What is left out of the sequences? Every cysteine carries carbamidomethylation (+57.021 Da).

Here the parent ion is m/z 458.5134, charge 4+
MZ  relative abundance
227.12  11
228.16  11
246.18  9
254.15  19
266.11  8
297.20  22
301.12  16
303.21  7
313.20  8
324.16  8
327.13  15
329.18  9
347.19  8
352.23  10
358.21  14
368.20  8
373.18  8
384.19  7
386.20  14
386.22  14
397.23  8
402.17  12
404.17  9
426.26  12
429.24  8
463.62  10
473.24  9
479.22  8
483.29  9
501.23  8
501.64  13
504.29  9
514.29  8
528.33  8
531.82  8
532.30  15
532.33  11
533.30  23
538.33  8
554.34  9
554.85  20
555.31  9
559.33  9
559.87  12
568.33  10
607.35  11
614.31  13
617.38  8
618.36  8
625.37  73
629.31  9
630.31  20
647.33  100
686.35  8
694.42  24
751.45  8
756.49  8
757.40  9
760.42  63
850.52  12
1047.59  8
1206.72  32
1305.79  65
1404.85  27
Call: EEAPVVVEKPKPAVNPK
Confidence: 99%
Precursor error: -0.3 ppm | Matched intensity: 29% | Bonds covered: 8 of 16 | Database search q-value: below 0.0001 | Species: Brucella abortus | Precursor neutral mass: 1830.024 Da | Order not fixed by the main ion series: E1-A3, E8-K9, P10-K11, P12-V14, N15-K17
Identified fragments:
y3: 358.21
internal-EKPK: 483.29
y10^2: 554.34
internal-PKPAVN: 607.35
y6: 625.37
y13-NH3^2: 694.42
y14^2: 751.45
y8: 850.52
y11: 1206.72
y12: 1305.79
y13: 1404.85

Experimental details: The sample material stems from Brucella abortus. Experimental condition: material: cell lysate; extract: Strep-tag affinity pull-down of MpcA (MagStrep XT beads). Enzyme: trypsin. Instrument for these spectra: timsTOF Pro.